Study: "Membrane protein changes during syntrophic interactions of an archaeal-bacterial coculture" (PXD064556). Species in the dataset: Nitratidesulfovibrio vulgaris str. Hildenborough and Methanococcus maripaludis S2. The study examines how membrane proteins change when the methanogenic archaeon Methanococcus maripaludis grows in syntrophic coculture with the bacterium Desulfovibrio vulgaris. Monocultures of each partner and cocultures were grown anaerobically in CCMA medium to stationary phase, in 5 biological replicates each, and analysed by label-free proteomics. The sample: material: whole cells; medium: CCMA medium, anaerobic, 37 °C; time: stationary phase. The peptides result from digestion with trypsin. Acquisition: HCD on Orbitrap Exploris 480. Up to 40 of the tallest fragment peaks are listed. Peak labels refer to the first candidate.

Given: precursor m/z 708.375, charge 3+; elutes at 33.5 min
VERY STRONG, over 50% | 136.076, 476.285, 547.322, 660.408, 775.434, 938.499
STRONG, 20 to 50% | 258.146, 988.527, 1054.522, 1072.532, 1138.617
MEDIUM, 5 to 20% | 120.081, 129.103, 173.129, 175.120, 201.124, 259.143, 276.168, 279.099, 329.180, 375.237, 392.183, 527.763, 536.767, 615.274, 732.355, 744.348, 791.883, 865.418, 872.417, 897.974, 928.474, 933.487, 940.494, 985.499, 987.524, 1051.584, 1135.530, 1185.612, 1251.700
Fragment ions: {"136.076": "immonium Y", "173.129": "int. LS-CO", "175.120": "y1+", "201.124": "int. LS", "258.146": "b3+", "259.143": "y2-NH3+", "276.168": "y2+", "279.099": "int. YD", "329.180": "b4+", "375.237": "y3+", "392.183": "int. LYD", "476.285": "y4+", "527.763": "b11-H2O++", "536.767": "b11++", "547.322": "y5+", "615.274": "b7+", "660.408": "y6+", "732.355": "b14++", "775.434": "y7+", "872.417": "b9+", "897.974": "y16++", "933.487": "y17++", "938.499": "y8+", "985.499": "b10+", "1051.584": "y9+", "1054.522": "b11-H2O+", "1072.532": "b11+", "1138.617": "y10+", "1185.612": "b12+", "1251.700": "y11+"}
Matches:
#1 SGLAGNDKELSLYDLATVTR [99%]
Formula: C91H151N25O33 | Calculated monoisotopic mass: 2122.0906 Da | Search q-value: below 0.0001 | Neutral mass: 2122.103 Da | Order not shown by the fragments: S1-L3, G5-D7, K8-E9